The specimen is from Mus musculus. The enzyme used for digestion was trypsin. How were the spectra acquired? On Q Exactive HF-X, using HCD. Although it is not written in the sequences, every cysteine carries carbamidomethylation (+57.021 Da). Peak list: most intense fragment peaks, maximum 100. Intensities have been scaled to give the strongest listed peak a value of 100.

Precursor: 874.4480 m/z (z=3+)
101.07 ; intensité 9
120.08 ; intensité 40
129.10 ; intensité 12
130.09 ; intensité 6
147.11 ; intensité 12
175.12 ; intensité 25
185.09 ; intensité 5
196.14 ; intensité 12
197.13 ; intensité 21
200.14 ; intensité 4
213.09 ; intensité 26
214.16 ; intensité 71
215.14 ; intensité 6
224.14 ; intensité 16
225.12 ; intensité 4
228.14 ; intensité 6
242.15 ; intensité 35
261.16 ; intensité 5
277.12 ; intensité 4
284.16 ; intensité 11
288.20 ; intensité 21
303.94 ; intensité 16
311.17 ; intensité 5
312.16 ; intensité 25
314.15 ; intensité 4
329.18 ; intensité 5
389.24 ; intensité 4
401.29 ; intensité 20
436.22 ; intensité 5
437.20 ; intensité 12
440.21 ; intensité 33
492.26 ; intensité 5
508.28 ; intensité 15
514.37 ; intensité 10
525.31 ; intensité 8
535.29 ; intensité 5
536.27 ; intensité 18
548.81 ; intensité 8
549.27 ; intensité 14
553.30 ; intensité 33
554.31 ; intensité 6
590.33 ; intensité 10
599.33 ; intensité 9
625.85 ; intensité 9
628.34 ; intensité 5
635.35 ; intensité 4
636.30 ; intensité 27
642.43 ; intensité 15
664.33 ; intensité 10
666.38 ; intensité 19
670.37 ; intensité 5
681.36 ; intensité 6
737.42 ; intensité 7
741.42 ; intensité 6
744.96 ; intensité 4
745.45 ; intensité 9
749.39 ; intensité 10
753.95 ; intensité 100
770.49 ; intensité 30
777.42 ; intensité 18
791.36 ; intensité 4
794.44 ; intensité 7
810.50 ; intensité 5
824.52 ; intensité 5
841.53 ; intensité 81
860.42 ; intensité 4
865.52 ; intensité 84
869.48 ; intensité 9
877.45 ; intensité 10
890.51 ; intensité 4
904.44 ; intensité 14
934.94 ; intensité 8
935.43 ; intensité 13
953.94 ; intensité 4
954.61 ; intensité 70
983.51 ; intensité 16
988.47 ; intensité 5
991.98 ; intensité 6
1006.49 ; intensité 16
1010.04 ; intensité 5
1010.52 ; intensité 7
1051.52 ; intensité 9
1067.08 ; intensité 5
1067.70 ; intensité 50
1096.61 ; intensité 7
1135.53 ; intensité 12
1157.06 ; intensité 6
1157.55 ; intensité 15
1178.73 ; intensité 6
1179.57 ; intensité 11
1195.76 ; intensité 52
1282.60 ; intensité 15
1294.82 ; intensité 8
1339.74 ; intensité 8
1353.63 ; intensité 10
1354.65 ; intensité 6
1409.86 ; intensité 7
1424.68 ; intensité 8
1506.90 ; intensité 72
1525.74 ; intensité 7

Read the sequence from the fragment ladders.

Precursor at m/z 874.4480 and 3+, hence neutral mass 2620.322 Da.

The y ladder begins at 19.018 (water plus a proton) and is read from the C-terminus:
y1 147.11: +128.09 = K
y3 389.24: +242.13 = possibly E + L/I, or K + N
y4 549.27: +160.03 = C(+57.02)
y5 636.30: +87.03 = S
y6 749.39: +113.09 = L/I
y7 877.45: +128.06 = Q
y8 1006.49: +129.04 = E
y9 1135.53: +129.04 = E
y10 1282.60: +147.07 = F
y11 1353.63: +71.03 = A
y12 1424.68: +71.05 = A
y13 1525.74: +101.06 = T
Taking the last y ion from MH+ leaves 1095.59 = an unread stretch

Reading the b ions from the N-terminus, with a proton (1.007) as the start:
b 628.34: +627.33 = an unread stretch
b 741.42: +113.08 = L/I
b 869.48: +128.06 = Q
b 983.51: +114.03 = N
b 1096.61: +113.10 = L/I
b 1339.74: +243.13 = possibly D + K, or R + S

These steps get as far as [627.33 Da]LQNLTAAFEEQLSC[242.13 Da]K, leaving the gaps open. I and L are not distinguished.

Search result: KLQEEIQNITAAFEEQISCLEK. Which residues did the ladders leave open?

- KLQEE: calculated 627.323, observed 627.33
- LE: calculated 242.127, observed 242.13
The whole peptide comes to 2620.305 Da, against 2620.322 measured.

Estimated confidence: 99%
Annotation:
- Imm-Q, 101.07
- Imm-F, 120.08
- y1-H2O, 129.10
- y1-NH3, 130.09
- y1, 147.11
- y3, 389.24
- b8++, 492.26
- b9++, 548.81
- y4, 549.27
- b10-H2O++, 590.33
- b10++, 599.33
- b11-H2O++, 625.85
- b5, 628.34
- y5, 636.30
- b12++, 670.37
- b6, 741.42
- y6, 749.39
- y7-NH3, 860.42
- b7, 869.48
- y7, 877.45
- b8, 983.51
- y8-H2O, 988.47
- y8, 1006.49
- b9, 1096.61
- y9, 1135.53
- y10, 1282.60
- b12, 1339.74
- y11, 1353.63
- y12, 1424.68
- y13, 1525.74